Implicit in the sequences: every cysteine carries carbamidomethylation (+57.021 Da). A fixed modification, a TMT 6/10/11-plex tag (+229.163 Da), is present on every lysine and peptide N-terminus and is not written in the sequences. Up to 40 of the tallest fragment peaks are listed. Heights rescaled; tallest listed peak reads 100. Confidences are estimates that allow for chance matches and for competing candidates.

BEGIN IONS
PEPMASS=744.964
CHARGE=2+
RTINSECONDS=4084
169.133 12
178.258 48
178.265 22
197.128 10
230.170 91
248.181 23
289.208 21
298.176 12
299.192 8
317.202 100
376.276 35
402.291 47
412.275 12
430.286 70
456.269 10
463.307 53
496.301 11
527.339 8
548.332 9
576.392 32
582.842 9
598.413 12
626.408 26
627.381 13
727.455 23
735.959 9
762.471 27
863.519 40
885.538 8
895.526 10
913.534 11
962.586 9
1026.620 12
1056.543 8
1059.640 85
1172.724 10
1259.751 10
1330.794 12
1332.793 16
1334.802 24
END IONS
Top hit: SLPVTWLSK, probability 99%
Modifications: only the fixed ones
Monoisotopic mass: 1487.9117 Da
Measured neutral mass: 1487.913 Da
Fragment ions: 317.202 b1+; 230.170 cleaved tag; 1059.640 y7+; 430.286 b2+; 463.307 y2+; 402.291 a2+; 863.519 y5+; 376.276 y1+; 576.392 y3+; 762.471 y4+; 626.408 b4+; 727.455 b5+; 289.208 a1+; 169.133 internal-PV-CO; 598.413 a4+; 298.176 internal-PVT; 412.275 b2-H2O+; 1026.620 b7+; 913.534 b6+; 197.128 internal-PV; 1172.724 y8+; 895.526 b6-H2O+; 962.586 y6+; 735.959 parent-H2O++; 527.339 b3+; 885.538 a6+

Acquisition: Taxonomy: Cricetulus griseus. Sample conditions: tmt channels: CHO-K1-IgG cells, CHL-YN-IgG cells, lung tissue (triplicates); fraction: 23. Proteins were cut into peptides with trypsin. Data were collected with HCD fragmentation on Orbitrap Fusion Lumos.